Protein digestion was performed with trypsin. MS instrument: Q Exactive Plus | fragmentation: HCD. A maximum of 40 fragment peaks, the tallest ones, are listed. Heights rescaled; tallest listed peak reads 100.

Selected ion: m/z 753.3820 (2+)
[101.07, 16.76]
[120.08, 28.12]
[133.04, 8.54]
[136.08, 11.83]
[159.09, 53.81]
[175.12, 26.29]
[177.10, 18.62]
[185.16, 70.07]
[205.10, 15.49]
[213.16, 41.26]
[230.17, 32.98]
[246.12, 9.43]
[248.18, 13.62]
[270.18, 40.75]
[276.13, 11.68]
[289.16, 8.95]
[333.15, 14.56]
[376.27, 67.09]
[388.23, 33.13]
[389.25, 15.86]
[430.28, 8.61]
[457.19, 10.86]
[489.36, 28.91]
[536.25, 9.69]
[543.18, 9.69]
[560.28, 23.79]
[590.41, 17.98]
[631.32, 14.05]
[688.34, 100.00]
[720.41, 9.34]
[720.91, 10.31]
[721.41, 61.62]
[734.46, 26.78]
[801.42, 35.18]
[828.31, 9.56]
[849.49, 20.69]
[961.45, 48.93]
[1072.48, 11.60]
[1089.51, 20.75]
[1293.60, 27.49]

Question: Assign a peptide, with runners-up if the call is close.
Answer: VLGFQC[Carbamidomethyl]IGAGDVNR - confident, 99%

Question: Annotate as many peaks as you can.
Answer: 101.07 = Imm-Q, 120.08 = Imm-F, 133.04 = Imm-C(cam), 175.12 = y1, 177.10 = internal GF-CO, 185.16 = a2, 205.10 = internal GF, 213.16 = b2, 270.18 = b3, 276.13 = internal FQ, 289.16 = y2, 333.15 = internal GFQ, 388.23 = y3, 536.25 = y10-H2O++, 560.28 = y5, 631.32 = y6, 688.34 = y7, 801.42 = y8, 961.45 = y9, 1072.48 = y10-NH3, 1089.51 = y10, 1293.60 = y12